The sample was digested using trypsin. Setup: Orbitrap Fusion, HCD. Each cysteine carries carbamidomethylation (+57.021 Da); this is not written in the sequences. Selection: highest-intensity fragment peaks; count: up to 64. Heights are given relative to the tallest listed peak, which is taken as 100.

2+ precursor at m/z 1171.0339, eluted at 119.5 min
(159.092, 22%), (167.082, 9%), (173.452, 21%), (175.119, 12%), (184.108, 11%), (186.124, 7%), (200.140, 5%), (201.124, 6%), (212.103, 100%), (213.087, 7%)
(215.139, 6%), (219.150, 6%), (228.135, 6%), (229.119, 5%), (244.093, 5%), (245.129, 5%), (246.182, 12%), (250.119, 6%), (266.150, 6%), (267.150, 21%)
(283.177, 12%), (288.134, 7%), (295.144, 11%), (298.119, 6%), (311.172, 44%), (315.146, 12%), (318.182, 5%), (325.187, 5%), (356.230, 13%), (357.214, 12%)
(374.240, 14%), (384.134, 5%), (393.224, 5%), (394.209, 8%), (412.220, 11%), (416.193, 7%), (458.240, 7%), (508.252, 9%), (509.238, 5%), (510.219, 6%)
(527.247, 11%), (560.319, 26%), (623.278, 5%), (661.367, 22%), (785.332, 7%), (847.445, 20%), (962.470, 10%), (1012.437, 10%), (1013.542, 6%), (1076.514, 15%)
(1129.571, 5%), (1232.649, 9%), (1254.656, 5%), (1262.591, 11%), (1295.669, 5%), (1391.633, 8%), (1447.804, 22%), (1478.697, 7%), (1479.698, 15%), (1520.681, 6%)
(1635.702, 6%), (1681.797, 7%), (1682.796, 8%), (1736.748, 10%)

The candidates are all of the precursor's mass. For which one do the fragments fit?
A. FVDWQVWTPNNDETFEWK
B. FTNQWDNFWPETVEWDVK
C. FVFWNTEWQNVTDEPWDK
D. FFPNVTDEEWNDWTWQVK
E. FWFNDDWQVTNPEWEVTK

Selected: D, FFPNVTDEEWNDWTWQVK.

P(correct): 99%
Ion assignments: 311.172: int PNV | 560.319: y4 | 661.367: y5 | 159.092: imm W | 267.150: a2 | 847.445: y6 | 1076.514: y8 | 374.240: y3 | 356.230: y3-H2O | 357.214: y3-NH3 | 246.182: y2 | 412.220: int PNVT | 1262.591: y9 | 295.144: b2 | 527.247: int PNVTD | 1736.748: y13 | 962.470: y7 | 1391.633: y10 | 416.193: int TWQ | 458.240: int FPNV | 1635.702: y12 | 1520.681: y11